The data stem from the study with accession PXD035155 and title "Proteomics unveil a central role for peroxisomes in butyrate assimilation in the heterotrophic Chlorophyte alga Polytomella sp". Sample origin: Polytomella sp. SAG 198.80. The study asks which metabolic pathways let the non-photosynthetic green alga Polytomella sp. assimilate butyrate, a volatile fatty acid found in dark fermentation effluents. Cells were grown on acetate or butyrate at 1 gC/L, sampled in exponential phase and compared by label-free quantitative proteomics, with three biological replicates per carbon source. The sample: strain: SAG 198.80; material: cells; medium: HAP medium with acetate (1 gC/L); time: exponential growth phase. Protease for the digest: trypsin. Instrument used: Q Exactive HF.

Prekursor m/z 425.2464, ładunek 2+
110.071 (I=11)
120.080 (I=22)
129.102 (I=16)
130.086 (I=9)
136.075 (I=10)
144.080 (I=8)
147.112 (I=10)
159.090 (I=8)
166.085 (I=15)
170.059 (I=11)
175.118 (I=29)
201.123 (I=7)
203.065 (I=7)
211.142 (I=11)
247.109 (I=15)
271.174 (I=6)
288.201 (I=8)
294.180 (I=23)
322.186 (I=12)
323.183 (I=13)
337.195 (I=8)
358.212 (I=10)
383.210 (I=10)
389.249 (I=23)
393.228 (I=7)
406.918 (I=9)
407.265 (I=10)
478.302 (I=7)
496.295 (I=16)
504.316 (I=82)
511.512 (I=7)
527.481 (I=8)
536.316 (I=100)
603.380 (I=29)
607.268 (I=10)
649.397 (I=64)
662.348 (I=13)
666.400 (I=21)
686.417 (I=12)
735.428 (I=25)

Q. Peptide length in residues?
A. 7 residues.

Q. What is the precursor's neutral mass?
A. Neutral mass: 848.478 Da; formula: (m/z − 1.00728) × 2.

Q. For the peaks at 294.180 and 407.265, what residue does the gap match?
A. The two peaks differ by 113.085; this matches leucine or isoleucine (L/I), residue mass 113.084.

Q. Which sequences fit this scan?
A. VM(+15.99)VPLFK
Posterior probability: 0.99

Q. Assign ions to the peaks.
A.
120.080: immonium F
129.102: y1-H2O+
130.086: y1-NH3+
147.112: y1+
247.109: b2+
294.180: y2+
358.212: int(PLF)
389.249: y3-H2O+
407.265: y3+
504.316: y4+
603.380: y5+
686.417: y6-CH4SO+

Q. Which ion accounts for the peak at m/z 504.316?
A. That's y4+ at m/z 504.316, in other words the last 4 residues (PLFK), charge 1+.

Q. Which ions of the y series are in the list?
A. y1, y2, y3, y4 and y5.

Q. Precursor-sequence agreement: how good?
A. Taking 425.2488 as the calculated m/z, the error equals -5.6 ppm.

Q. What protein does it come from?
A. Serine/threonine protein phosphatase 2A regulatory subunit (PPAR00522_LOCUS14656, A0A7S0VDR4, Polytomella parva), residues 363 to 369.